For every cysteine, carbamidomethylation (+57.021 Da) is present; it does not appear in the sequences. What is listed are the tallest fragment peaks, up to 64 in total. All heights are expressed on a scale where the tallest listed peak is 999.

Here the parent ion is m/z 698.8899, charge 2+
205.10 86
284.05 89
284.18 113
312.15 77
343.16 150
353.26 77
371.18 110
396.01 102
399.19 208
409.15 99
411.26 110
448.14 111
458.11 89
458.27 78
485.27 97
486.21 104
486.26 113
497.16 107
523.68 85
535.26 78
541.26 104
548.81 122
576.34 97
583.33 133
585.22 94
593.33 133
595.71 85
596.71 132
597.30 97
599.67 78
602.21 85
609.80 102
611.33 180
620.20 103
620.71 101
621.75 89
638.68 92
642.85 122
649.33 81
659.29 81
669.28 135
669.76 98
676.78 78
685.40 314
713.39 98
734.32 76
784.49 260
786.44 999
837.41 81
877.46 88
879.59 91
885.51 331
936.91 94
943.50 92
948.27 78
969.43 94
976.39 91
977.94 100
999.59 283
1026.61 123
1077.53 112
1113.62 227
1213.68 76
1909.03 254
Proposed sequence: SPVDLVTGGISPVR
Reliability: 0.90
Chemical formula: C61H105N17O20; Monoisotopic mass: 1395.7722 Da; Protein's organism: Bos taurus; Precursor neutral mass: 1395.765 Da; Residues whose order the peaks leave open: S1-V3, G8-I10, S11-R14
Ion assignments: internal-PVD = 312.15; b4 = 399.19; y4 = 458.27; b6-H2O = 593.33; b6 = 611.33; y7 = 685.40; y8 = 786.44; y9 = 885.51; y11 = 1113.62

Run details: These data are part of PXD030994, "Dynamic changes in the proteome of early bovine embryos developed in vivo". Source organism: Bos taurus. Recorded for this sample: strain: Holstein (donor dams); material: pooled embryos; setting: developed in vivo; time: blastocyst. Digested with trypsin. Analysis was carried out on timsTOF Pro.